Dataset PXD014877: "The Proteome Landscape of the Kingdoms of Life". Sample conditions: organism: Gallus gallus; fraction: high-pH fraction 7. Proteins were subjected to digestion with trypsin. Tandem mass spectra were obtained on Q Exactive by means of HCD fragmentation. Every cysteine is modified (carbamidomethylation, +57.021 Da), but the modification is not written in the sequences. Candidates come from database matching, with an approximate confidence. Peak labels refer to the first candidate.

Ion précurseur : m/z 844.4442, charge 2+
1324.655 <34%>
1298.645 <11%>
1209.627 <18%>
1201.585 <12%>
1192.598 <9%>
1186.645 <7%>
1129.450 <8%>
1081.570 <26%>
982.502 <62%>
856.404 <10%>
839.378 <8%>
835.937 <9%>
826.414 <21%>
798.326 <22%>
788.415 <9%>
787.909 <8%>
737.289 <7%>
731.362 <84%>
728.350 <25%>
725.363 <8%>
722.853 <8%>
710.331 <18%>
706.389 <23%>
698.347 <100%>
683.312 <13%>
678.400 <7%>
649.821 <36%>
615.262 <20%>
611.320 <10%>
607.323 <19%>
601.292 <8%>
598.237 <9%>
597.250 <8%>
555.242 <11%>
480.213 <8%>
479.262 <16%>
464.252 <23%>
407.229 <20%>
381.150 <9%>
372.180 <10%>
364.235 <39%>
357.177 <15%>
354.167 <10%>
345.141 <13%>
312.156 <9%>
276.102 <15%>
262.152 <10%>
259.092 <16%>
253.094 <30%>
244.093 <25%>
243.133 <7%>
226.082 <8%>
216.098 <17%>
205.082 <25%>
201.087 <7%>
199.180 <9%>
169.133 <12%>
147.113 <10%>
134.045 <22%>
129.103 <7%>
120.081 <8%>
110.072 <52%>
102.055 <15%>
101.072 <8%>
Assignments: y1 +K at 147.113; y3 +PY at 407.229; y4 +G at 464.252; y5 +F at 611.320; y6 +N at 725.363; y7 +T at 826.414; y9 +GV at 982.502; y10 +V at 1081.570; y11 +Q at 1209.627; y12 +D at 1324.655; y13^2 +H at 731.362; y14^2 +L at 787.909; b3 +LLH at 364.235; b4 +D at 479.262; b5 +Q at 607.323; b6 +V at 706.389; y1-H2O at 129.103; y11-NH3 at 1192.598; y13-NH3^2 at 722.853; a2 at 199.180; a6 at 678.400; prec-NH3^2 at 835.937; internal TN at 216.098; internal DQ at 244.093; internal HD at 253.094; internal HDQ at 381.150; Q immonium at 101.072; H immonium at 110.072; F immonium at 120.081; y14^2 M+1 at 788.415
Shortlist:
* LLHDQVGVTNFGPYK, 99%
Modifications: none; Formula: C78H118N20O22; Bond coverage: 12 of 14